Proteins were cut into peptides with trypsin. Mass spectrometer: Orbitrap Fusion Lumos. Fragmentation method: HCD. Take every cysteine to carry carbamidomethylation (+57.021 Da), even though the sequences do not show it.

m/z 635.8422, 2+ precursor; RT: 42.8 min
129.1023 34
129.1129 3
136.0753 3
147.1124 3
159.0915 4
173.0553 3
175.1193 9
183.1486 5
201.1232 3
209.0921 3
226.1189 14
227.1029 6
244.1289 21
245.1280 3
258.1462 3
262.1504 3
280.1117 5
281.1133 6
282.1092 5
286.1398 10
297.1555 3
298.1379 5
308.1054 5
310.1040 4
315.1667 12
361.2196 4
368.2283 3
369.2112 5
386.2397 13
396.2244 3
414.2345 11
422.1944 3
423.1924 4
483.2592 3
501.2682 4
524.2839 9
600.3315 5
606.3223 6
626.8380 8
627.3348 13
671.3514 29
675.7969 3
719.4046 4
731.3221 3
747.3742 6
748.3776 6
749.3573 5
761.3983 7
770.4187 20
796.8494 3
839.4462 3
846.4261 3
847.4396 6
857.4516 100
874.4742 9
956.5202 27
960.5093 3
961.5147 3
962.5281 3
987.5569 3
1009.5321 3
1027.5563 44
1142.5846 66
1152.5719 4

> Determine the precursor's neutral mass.
1269.670 Da = 2 × (m/z − 1.00728).

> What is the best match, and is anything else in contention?
KDAVSVFYVSR (99%)

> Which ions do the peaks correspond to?
* 857.4516 = y7
* 1142.5846 = y10
* 1027.5563 = y9
* 671.3514 = y5
* 956.5202 = y8
* 244.1289 = b2
* 770.4187 = y6
* 226.1189 = b2-H2O
* 627.3348 = p-NH3(2+)
* 386.2397 = a4
* 315.1667 = b3
* 414.2345 = b4
* 286.1398 = int DAV
* 524.2839 = y4
* 175.1193 = y1
* 626.8380 = p-H2O(2+)
* 227.1029 = b2-NH3
* 298.1379 = b3-NH3
* 600.3315 = b6
* 361.2196 = y3
* 501.2682 = b5
* 297.1555 = b3-H2O
* 839.4462 = y7-H2O
* 262.1504 = y2
* 136.0753 = Y immonium
* 258.1462 = int AVS
* 1009.5321 = b9
* 396.2244 = b4-H2O
* 483.2592 = b5-H2O
* 129.1129 = R immonium

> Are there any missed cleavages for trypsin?
1 skipped, after K1.

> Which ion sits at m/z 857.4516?
The ion at m/z 857.4516 is y7, corresponding to the last 7 residues (SVFYVSR), charge 1+.

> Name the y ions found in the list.
y1, y2, y3, y4, y5, y6, y7, y8, y9 and y10.